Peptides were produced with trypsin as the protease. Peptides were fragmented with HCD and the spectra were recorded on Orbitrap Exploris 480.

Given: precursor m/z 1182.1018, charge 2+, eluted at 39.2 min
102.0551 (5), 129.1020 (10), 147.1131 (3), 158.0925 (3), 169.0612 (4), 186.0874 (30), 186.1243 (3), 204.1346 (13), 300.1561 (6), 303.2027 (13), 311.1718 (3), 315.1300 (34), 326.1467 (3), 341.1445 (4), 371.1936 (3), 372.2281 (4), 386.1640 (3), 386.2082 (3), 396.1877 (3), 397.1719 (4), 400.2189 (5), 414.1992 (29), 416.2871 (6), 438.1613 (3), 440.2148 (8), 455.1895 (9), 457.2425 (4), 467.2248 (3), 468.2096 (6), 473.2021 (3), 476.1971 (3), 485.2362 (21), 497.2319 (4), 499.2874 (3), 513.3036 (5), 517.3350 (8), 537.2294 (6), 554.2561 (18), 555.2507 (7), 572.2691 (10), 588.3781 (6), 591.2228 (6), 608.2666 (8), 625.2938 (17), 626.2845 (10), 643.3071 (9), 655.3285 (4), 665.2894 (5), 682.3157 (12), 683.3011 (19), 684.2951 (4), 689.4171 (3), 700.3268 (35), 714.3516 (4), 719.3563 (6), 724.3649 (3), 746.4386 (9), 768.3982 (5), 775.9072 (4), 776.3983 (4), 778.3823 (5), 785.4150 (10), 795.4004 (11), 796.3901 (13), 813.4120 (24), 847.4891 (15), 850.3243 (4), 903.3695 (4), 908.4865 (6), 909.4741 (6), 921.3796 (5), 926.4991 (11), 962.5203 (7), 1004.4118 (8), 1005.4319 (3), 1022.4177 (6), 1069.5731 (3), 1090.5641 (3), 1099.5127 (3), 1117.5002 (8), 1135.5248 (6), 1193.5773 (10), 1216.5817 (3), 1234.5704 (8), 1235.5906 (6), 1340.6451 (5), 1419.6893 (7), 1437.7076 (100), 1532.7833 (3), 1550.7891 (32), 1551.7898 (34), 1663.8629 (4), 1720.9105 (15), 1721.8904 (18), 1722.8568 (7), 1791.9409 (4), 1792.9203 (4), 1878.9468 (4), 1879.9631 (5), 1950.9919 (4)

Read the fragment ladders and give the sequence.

The precursor ion at m/z 1182.1018 carries charge 2+, so its neutral mass is 2362.189 Da.

y ladder, starting at 19.018 for water plus a proton, read from the C-terminus:
y1 147.1131: +128.0953 = K
y2 204.1346: +57.0215 = G
y3 303.2027: +99.0681 = V
y4 416.2871: +113.0844 = L/I
y5 517.3350: +101.0479 = T
y6 588.3781: +71.0431 = A
y7 689.4171: +101.0390 = T
y8 746.4386: +57.0215 = G
y9 847.4891: +101.0505 = T
y10 962.5203: +115.0312 = D
y11 1090.5641: +128.0438 = Q
y12 1193.5773: +103.0132 = C
y13 1340.6451: +147.0678 = F
y14 1437.7076: +97.0625 = P
y15 1550.7891: +113.0815 = L/I
y16 1663.8629: +113.0738 = L/I
y ion 1791.9409: +128.0780 = tentatively K, or Q, or A + G, order unknown
Whole peptide (MH+) minus the last y ion: 571.26 = residues left unassigned

b ions, from the N-terminus, starting at a proton (1.007):
b2 186.0874: +185.0801 = tentatively A + N, or G + Q, order unknown
b3 315.1300: +129.0426 = E
b4 414.1992: +99.0692 = V
b5 485.2362: +71.0370 = A
b6 572.2691: +87.0329 = S
b7 643.3071: +71.0380 = A
b8 700.3268: +57.0197 = G
b9 813.4120: +113.0852 = L/I
b10 926.4991: +113.0871 = L/I

Putting the steps together: [185.0801]EVASAGLLPFCQDTGTATLVGK. This is not a full sequence. I and L are not distinguished.

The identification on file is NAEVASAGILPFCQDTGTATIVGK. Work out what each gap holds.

185.0801: NA, 185.080 by calculation
The peptide's calculated mass is 2362.184 Da.

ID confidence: 99%
Identified fragments: y14 (1437.71), b8 (700.33), b3 (315.13), y15 M+1 (1551.79), y15 (1550.79), b2 (186.09), b4 (414.20), b9 (813.41), b5 (485.24), b8-NH3 (683.30), b6-H2O (554.26), b7-H2O (625.29), y9 (847.49), y17 (1720.91), y3 (303.20), y2 (204.13), b9-NH3 (796.39), b8-H2O (682.32), b9-H2O (795.40), b10 (926.50), b6 (572.27), b7-NH3 (626.28), a9 (785.42), y12 (1193.58), y1-H2O (129.10), b7 (643.31), y8 (746.44), y5 (517.34), y10 (962.52), y14-H2O (1419.69), b5-NH3 (468.21), b10-NH3 (909.47), y6 (588.38), b10-H2O (908.49), y14^2 (719.36), int. AEV (300.16), int. PFCQD (591.22), y4 (416.29), y19 M+1 (1879.96), imm(E) (102.06), y13 (1340.65), y19 (1878.95), y16 (1663.86), y15^2 (775.91), y18 (1791.94), b4-NH3 (397.17), b2-NH3 (169.06), a5 (457.24), b4-H2O (396.19), int. PFCQ (476.20), int. AEVA (371.19), y2-H2O (186.12), y11 (1090.56), y1 (147.11), y7 (689.42), b5-H2O (467.22), y15-H2O (1532.78), a2 (158.09)